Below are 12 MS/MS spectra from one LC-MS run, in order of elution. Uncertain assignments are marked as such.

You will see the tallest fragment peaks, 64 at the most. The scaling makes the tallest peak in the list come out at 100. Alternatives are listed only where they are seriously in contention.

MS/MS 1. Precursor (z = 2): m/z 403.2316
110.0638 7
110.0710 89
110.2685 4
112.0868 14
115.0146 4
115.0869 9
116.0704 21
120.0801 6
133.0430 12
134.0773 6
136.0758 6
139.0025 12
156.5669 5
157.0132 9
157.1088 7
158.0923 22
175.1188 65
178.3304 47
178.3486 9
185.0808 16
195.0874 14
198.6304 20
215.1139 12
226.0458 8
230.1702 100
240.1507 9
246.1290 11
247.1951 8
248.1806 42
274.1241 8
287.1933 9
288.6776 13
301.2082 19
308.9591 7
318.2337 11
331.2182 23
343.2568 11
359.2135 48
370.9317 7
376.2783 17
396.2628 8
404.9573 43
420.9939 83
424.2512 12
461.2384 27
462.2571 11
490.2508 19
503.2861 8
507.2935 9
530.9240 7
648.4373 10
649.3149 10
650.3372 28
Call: no peptide assigned

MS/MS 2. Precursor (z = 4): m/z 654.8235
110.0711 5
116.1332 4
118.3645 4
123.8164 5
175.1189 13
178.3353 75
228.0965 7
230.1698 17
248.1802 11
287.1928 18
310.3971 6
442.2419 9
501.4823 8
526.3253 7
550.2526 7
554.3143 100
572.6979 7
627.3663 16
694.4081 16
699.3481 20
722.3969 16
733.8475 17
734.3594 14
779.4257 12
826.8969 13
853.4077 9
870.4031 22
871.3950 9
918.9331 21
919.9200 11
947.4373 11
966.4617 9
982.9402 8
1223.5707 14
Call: unknown

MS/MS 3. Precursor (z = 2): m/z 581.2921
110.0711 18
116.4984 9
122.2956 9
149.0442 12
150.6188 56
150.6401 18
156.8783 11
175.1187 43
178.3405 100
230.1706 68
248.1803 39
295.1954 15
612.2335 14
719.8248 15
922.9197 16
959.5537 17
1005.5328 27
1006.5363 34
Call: no confident match

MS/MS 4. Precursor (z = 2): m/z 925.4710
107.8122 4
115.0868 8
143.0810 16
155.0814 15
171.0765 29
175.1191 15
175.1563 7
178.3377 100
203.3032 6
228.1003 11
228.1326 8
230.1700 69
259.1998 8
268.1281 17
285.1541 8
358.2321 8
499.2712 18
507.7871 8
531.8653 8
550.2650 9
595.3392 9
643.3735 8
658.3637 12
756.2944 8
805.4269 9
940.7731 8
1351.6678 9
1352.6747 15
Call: not identified

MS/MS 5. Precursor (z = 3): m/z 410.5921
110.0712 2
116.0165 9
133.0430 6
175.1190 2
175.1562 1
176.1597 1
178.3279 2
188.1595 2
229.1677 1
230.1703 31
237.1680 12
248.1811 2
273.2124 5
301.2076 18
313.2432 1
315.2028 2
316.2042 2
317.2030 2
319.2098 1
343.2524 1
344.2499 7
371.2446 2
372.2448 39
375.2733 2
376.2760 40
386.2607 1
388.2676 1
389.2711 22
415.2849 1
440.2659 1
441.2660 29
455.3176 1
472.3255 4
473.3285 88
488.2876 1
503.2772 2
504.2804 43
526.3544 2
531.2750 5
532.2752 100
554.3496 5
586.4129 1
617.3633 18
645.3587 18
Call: not identified

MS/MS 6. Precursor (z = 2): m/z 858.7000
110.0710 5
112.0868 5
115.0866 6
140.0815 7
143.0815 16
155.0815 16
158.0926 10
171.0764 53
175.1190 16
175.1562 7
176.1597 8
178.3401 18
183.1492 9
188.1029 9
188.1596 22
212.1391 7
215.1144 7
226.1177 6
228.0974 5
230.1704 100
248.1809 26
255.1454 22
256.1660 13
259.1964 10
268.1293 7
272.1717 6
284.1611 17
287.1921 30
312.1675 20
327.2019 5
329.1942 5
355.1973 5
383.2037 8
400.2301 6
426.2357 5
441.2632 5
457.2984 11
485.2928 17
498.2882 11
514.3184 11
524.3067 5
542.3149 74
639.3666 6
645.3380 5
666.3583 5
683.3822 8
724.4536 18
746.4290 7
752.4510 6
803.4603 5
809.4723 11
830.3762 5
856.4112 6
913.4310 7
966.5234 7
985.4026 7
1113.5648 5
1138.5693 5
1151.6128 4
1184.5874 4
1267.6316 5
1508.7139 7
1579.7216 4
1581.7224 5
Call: unassigned

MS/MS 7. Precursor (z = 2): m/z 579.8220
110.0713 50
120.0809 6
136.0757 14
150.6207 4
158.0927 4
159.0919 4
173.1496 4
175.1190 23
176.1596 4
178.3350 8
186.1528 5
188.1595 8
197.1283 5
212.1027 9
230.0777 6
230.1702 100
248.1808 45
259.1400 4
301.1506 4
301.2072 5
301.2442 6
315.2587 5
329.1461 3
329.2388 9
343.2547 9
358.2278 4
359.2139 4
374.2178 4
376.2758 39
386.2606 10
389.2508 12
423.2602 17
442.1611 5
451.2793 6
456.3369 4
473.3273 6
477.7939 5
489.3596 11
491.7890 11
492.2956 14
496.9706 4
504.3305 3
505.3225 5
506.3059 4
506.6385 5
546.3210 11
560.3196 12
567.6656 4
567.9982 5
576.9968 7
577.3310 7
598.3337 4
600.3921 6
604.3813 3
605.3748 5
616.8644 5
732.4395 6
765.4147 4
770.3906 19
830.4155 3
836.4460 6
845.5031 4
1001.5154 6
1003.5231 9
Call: (tmt)-VYYDLTR (0.30); else something unlisted (0.70)
Assigned peaks:
- imm. Y, 136.08
- y1-17, 158.09
- y1, 175.12
- cleaved tag, 230.17
- y2-17, 259.14
- a1, 301.24
- b1, 329.24
- y3, 389.25
- b4, 770.39

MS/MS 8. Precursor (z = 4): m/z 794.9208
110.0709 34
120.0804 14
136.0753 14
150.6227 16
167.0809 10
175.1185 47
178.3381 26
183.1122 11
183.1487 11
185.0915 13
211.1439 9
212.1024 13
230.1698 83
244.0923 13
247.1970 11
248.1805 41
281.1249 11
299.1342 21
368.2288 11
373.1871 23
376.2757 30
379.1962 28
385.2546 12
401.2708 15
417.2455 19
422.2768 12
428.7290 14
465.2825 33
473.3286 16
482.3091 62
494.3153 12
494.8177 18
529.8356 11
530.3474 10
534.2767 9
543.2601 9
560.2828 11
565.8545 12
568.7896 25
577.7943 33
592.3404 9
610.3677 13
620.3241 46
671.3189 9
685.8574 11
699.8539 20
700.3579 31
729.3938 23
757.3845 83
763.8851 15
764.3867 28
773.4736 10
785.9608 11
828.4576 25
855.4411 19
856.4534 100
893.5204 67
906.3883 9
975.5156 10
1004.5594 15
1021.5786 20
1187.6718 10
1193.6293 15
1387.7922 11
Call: unknown
A peptide near this m/z would explain some peaks: (tmt)-FGGEHVPNSPFQVTALAGDQPSVQPPLR (4+), giving y1 175.12, y3 385.25, y4 482.31, y5 610.37, b4 620.32, b5 757.38, b6 856.45, y8 893.52, y9 1021.58, y11 1193.63

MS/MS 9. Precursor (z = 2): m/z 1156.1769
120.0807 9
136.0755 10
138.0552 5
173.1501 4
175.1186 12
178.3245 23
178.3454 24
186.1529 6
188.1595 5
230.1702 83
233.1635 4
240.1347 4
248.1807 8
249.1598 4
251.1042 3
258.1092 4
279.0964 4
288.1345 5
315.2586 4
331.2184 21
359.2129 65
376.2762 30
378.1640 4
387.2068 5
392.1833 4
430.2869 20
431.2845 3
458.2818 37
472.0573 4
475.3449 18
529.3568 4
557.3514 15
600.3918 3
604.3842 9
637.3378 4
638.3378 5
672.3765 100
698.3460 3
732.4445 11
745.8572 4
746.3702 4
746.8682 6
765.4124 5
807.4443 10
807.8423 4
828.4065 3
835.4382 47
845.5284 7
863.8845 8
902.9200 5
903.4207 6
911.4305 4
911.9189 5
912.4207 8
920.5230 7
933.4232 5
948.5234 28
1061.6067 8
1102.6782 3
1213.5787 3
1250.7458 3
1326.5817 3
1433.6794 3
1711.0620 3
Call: unassigned

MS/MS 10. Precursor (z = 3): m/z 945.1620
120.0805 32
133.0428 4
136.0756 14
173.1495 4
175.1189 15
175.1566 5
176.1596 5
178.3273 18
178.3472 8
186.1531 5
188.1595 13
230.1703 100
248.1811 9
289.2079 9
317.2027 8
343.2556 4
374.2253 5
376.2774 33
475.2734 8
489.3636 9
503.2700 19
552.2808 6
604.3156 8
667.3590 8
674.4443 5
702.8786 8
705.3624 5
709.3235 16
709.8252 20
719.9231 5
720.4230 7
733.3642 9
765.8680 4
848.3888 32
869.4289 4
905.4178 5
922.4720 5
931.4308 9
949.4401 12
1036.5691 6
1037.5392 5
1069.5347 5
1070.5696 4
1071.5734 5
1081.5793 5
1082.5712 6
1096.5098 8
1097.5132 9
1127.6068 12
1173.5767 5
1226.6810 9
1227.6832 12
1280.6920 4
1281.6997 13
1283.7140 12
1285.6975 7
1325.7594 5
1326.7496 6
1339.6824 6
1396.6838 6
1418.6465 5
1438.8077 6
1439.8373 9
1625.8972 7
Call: unassigned

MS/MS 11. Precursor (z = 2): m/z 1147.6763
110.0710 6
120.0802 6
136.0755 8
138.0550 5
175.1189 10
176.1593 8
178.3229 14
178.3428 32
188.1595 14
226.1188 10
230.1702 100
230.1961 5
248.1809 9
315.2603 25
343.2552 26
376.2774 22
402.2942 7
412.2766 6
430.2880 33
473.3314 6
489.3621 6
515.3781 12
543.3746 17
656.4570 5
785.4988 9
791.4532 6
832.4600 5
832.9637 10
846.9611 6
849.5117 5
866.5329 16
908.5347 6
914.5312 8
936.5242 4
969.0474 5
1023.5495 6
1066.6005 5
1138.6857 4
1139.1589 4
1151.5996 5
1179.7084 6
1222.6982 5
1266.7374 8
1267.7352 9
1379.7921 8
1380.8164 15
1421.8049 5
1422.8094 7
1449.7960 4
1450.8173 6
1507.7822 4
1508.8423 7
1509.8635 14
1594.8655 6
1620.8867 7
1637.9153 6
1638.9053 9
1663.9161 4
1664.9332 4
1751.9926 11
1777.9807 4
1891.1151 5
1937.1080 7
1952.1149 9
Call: no confident match

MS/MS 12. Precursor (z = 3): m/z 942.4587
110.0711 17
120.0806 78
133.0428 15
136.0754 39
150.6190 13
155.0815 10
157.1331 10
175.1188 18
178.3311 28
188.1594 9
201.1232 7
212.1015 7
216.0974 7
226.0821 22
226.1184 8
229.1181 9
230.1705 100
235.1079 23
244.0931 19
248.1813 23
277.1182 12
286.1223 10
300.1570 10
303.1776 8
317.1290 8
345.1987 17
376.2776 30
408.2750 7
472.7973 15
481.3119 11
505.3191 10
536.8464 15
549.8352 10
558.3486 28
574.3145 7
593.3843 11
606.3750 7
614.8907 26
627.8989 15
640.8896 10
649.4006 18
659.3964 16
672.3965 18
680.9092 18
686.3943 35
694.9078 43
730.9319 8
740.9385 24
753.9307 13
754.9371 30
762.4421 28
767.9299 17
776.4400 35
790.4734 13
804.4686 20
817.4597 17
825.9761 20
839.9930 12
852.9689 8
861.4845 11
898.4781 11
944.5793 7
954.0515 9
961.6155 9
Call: unidentified

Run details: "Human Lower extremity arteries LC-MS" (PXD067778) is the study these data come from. The sample originates from Homo sapiens. The digest was prepared with trypsin. The measurements used TripleTOF 5600 as the mass spectrometer and HCD for fragmentation.